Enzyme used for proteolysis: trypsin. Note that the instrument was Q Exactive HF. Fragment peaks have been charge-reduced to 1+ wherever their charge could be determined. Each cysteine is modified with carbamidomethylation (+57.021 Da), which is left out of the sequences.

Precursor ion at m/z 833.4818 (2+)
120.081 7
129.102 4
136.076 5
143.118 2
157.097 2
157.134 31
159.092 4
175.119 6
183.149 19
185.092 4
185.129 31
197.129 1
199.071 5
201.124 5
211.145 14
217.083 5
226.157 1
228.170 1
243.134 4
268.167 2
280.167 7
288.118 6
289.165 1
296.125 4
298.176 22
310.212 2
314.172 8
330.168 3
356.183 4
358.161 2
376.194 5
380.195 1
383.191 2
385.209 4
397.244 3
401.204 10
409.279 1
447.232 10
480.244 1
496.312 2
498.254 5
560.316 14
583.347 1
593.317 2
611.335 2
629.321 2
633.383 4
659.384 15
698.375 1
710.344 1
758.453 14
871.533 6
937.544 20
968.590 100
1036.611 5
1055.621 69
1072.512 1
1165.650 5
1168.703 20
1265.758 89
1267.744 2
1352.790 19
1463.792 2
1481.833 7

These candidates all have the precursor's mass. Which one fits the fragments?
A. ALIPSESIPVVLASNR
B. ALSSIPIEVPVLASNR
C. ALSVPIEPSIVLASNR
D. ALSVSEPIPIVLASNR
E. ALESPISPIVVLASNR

Choice E (ALESPISPIVVLASNR). Matching b and y ions: 13 for A, 8 for B, 8 for C, 8 for D and 21 for E.

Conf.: 0.99
Matched peaks:
- y1, 175.119
- y2, 289.165
- y3, 376.194
- y4, 447.232
- y5, 560.316
- y6, 659.384
- y7, 758.453
- y8, 871.533
- y9, 968.590
- y10, 1055.621
- y11, 1168.703
- y12, 1265.758
- y12++, 633.383
- y13, 1352.790
- y14, 1481.833
- b2, 185.129
- b3, 314.172
- b4, 401.204
- b5, 498.254
- b6, 611.335
- b7, 698.375
- b4-H2O, 383.191
- b5-H2O, 480.244
- a2, 157.134
- a6, 583.347
- int. SP-CO, 157.097
- int. PI-CO, 183.149
- int. SP, 185.092
- int. ES-H2O, 199.071
- int. IS, 201.124
- int. PI, 211.145
- int. ES, 217.083
- int. LE, 243.134
- int. SPI-H2O, 280.167
- int. SPI, 298.176
- int. PIV, 310.212
- int. LES, 330.168
- int. SPIS, 385.209
- int. SPIV, 397.244
- int. PIVV, 409.279